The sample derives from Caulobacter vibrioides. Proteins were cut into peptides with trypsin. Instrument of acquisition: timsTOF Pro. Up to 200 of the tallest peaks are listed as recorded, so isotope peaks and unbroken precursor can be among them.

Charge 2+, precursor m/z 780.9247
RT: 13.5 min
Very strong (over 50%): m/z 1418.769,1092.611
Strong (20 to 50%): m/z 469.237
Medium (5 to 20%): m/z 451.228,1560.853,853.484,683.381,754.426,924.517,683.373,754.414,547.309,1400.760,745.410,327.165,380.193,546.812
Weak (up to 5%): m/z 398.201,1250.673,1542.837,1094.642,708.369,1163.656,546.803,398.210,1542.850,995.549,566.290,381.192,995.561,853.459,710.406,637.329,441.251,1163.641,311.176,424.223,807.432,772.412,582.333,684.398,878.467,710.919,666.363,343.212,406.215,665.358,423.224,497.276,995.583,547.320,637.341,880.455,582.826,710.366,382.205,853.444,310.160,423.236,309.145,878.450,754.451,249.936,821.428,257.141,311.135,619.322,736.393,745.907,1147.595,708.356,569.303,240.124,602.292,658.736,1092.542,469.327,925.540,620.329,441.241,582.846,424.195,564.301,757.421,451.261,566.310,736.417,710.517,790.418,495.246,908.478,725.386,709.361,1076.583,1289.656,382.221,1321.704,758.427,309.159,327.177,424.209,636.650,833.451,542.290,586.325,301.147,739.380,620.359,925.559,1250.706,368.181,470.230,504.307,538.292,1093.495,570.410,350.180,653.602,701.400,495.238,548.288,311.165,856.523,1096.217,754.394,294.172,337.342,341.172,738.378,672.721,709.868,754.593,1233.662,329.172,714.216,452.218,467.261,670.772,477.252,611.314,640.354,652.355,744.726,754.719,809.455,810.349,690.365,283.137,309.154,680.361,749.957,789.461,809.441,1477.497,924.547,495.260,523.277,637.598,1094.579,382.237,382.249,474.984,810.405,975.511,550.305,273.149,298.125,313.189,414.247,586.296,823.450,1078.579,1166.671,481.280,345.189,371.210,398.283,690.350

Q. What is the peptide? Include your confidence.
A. AAPASAPAAVAPTAAAPR
How sure: high

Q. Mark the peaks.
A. 343.212 -> y3+; 414.247 -> y4+; 586.325 -> y6+; 683.381 -> y7+; 754.426 -> y8+; 853.484 -> y9+; 924.517 -> y10+; 995.561 -> y11+; 1092.611 -> y12+; 546.812 -> y12++; 1163.656 -> y13+; 582.333 -> y13++; 1250.673 -> y14+; 1321.704 -> y15+; 1418.769 -> y16+; 745.410 -> y17++; 311.176 -> b4+; 398.201 -> b5+; 469.237 -> b6+; 566.290 -> b7+; 637.329 -> b8+; 708.369 -> b9+; 807.432 -> b10+; 878.467 -> b11+; 975.511 -> b12+; 1076.583 -> b13+; 1147.595 -> b14+; 1289.656 -> b16+; 569.303 -> y6-NH3+; 665.358 -> y7-H2O+; 666.363 -> y7-NH3+; 736.417 -> y8-H2O+; 538.292 -> y12-NH3++; 1233.662 -> y14-NH3+; 652.355 -> y15-H2O++; 1400.760 -> y16-H2O+; 736.393 -> y17-H2O++; 380.193 -> b5-H2O+; 451.228 -> b6-H2O+; 548.288 -> b7-H2O+; 619.322 -> b8-H2O+; 690.350 -> b9-H2O+; 441.241 -> a6+; 772.412 -> parent-NH3++; 1560.853 -> parent+; 327.165 -> internal APAS; 547.309 -> y12++ M+1; 620.329 -> b8-H2O+ M+1; 745.907 -> y17++ M+1

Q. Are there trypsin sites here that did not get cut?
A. There are none.

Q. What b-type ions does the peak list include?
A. b4, b5, b6, b7, b8, b9, b10, b11, b12, b13, b14 and b16.

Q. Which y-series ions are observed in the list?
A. y3, y4, y6, y7, y8, y9, y10, y11, y12, y13, y14, y15, y16 and y17.

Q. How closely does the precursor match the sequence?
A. Error in ppm: -4.6 (calculated m/z 780.9283).